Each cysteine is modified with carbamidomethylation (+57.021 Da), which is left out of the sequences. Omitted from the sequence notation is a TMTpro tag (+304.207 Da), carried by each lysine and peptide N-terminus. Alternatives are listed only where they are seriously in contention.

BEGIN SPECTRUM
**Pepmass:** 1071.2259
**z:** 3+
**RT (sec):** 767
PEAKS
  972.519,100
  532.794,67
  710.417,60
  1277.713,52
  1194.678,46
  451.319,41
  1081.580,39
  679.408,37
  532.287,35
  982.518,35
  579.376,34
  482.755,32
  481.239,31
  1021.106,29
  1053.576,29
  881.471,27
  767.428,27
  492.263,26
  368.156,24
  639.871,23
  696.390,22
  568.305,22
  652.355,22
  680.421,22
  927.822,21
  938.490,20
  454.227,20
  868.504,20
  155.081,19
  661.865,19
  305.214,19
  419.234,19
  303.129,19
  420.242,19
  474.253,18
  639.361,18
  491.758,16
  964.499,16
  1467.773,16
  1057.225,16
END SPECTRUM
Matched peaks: 451.32 is y1 +K; 579.38 is y2 +Q; 710.42 is y3 +M; 1053.58 is y6 +ADR[Deamidated]; 420.24 is b1 +D; 696.39 is b3 +LY; 767.43 is b4 +A; 881.47 is b5 +N; 982.52 is b6 +T; 1081.58 is b7 +V; 1194.68 is b8 +L; 482.76 is y5-H2O^2; 652.36 is y9-NH3^2; 964.50 is b6-H2O; 303.13 is internal SGGT; 454.23 is internal PGIAD; 305.21 is cleaved tag
Best match: DLYANTVLSGGTTMYPGIADR[Deamidated]MQK
Estimated confidence: low, 40%
Next best: none found
Observed mass: 3210.656 Da

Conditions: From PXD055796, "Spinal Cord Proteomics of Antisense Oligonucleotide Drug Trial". This one is from Homo sapiens. Sample conditions: run type: fraction series; material: spinal cord tissue; extract: high-pH reversed-phase peptide fraction; fraction: 06. Protease: trypsin. Fragmentation: HCD; instrument: Orbitrap Astral.